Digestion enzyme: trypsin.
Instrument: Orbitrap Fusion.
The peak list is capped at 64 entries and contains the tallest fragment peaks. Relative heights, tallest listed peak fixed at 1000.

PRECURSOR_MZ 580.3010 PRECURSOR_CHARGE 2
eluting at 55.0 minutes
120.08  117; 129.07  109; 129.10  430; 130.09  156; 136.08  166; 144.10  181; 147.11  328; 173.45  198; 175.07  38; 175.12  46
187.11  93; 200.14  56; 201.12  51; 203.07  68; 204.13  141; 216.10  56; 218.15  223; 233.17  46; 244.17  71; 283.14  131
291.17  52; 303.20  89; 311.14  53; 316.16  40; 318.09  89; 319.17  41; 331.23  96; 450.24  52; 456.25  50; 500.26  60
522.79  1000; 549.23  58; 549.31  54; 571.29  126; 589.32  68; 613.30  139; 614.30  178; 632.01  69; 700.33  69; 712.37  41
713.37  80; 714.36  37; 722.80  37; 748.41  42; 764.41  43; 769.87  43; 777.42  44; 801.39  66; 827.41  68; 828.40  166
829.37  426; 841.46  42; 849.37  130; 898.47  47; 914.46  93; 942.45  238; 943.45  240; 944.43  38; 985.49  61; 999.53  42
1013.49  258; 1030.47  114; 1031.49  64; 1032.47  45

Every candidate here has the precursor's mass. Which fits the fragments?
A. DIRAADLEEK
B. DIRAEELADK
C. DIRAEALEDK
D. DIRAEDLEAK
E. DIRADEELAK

E, that is, DIRADEELAK. Matched b and y ions per candidate: 4 for A, 5 for B, 5 for C, 7 for D and 11 for E.

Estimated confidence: very high
Annotation: y1-H2O at 129.10 | y1-NH3 at 130.09 | y1 at 147.11 | y2-H2O at 200.14 | a2 at 201.12 | y2 at 218.15 | y3 at 331.23 | b4 at 456.25 | y9^2+ at 522.79 | b5 at 571.29 | y5 at 589.32 | b6 at 700.33 | b7 at 829.37 | y8-NH3 at 914.46 | b8 at 942.45 | a9 at 985.49 | b9 at 1013.49
Probable co-eluting peptide: GASDDVYM(ox)VGK [z=2] - b2 at 129.07 | y2 at 204.13 | b3 at 216.10 | y3 at 303.20 | y4 at 450.24 | y5 at 613.30 | y6 at 712.37